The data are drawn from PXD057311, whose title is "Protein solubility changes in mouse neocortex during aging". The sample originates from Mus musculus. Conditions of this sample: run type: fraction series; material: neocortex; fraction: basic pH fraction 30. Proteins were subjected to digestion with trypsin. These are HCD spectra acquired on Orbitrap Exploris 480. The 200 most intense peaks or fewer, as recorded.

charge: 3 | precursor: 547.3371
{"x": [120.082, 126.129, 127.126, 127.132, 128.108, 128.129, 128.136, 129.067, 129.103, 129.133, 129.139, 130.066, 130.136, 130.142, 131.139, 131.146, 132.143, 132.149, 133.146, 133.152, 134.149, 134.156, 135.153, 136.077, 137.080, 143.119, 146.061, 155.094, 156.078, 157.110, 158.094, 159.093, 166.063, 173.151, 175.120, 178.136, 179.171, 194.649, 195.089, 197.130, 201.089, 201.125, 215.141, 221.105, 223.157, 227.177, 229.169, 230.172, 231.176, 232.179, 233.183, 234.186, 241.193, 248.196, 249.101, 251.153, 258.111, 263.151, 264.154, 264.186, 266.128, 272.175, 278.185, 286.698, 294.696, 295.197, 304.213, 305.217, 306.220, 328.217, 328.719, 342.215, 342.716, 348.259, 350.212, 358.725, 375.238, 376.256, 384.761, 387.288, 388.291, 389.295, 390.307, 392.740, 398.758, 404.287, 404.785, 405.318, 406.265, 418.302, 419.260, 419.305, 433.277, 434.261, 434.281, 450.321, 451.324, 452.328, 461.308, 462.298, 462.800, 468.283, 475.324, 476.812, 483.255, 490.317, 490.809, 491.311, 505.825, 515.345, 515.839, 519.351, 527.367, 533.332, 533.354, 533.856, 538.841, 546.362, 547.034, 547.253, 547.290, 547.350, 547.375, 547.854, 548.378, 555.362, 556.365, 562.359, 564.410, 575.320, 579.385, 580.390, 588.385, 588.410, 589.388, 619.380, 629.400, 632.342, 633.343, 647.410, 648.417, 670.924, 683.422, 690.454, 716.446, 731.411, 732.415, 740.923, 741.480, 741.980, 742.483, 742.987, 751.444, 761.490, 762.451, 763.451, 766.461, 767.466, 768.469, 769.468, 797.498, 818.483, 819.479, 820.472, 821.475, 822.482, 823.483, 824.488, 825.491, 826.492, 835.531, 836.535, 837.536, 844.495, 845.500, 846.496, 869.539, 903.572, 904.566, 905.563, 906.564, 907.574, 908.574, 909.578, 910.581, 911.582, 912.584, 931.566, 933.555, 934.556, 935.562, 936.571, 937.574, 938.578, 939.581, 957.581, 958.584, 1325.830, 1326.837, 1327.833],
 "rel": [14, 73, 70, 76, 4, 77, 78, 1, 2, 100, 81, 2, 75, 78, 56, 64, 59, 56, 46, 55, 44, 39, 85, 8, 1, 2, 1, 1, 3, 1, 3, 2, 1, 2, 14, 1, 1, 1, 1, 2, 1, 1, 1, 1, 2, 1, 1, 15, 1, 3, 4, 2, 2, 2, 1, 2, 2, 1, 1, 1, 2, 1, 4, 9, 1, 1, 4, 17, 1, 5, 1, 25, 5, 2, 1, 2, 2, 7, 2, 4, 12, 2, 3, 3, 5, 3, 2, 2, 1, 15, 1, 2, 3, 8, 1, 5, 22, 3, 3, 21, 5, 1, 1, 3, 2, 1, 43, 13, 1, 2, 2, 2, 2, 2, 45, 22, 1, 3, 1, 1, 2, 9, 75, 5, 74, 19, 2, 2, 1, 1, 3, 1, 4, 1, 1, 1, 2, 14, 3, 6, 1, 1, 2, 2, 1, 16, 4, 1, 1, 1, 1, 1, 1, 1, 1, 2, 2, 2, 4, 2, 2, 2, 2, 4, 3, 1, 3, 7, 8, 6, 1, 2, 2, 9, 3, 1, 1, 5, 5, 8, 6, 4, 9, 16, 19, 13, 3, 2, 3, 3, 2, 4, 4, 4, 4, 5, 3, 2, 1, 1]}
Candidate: [TMTpro]-LHQLLVGAELSR (secure, 99%)
Elemental formula: C67[13C]7H127N19[15N]2O20; Precursor error: +9.3 ppm; Backbone bonds with an ion: 9 of 11; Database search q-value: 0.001; From protein: Zinc finger CCHC domain-containing protein 18 (Zcchc18, Q8VD24); Position in protein: 175-186; Stretches of unproven order: A8-E9, L10-S11
Fragment assignments: reporter (126.129), reporter (127.126), reporter (127.132), reporter (128.129), reporter (128.136), reporter (129.133), reporter (129.139), reporter (130.136), reporter (130.142), reporter (131.139), reporter (131.146), reporter (132.143), reporter (132.149), reporter (133.146), reporter (133.152), reporter (134.149), reporter (134.156), reporter (135.153), y1-H2O (157.110), y1-NH3 (158.094), y1 (175.120), internal-GAE (258.111), b2²⁺ (278.185), intact tag (305.217), intact tag 13C (306.220), b3²⁺ (342.215), b3²⁺ 13C (342.716), y3 (375.238), a1 (390.307), b4²⁺ (398.758), b1 (418.302), b1 13C (419.305), a2 (527.367), b2 (555.362), b2 13C (556.365), y5 (575.320), y6 (632.342), y6 13C (633.343), b3 (683.422), y7 (731.411), y7 13C (732.415), y8 (844.495), y8 13C (845.500), y9 (957.581), y9 13C (958.584)